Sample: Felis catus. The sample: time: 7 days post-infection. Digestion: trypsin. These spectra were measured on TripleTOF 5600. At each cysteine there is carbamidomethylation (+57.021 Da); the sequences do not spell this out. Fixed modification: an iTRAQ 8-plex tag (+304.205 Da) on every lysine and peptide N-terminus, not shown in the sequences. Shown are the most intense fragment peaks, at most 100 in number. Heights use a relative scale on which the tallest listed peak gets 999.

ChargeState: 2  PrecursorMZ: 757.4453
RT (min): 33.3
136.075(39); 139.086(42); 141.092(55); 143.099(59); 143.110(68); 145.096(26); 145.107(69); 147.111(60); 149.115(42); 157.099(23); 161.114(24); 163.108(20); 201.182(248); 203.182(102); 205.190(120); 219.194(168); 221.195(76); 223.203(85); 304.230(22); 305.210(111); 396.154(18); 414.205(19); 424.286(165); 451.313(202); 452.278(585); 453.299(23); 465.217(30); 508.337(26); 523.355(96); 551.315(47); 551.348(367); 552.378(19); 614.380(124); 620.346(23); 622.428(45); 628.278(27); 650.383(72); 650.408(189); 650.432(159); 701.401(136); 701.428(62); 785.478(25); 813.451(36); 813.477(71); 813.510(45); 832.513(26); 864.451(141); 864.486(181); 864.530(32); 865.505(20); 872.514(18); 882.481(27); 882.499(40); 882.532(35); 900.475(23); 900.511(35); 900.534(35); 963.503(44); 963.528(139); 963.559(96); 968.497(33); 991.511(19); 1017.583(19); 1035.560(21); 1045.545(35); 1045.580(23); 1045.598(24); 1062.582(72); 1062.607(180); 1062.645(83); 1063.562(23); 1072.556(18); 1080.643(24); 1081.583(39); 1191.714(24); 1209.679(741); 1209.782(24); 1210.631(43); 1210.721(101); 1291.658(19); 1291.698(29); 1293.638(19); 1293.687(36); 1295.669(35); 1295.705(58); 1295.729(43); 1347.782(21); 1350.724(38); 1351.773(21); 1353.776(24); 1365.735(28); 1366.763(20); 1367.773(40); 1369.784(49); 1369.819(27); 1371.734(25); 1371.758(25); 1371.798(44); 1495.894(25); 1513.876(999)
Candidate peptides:
#1 FVVYSYK [firm, 99%]
Modifications: only the fixed ones
Elemental formula: C60[13C]14H112N14[15N]2O17
Mass error: -2.7 ppm
Matched intensity: 46%
Source protein: ADF-H domain-containing protein (POLR2E, A0ABI7X4Z5)
Neutral mass: 1512.876 Da
Fragment assignments: immonium Y = 136.075, tag ion = 305.210, a1 = 424.286, y1 = 451.313, b1 = 452.278, a2 = 523.355, b2 = 551.348, y2 = 614.380, a3 = 622.428, b3 = 650.408, y3 = 701.401, a4 = 785.478, b4 = 813.477, y4 = 864.486, a5 = 872.514, b5-H2O = 882.499, b5 = 900.511, y5 = 963.559, b6-H2O = 1045.580, y6 = 1062.607, b6 = 1063.562, prec = 1513.876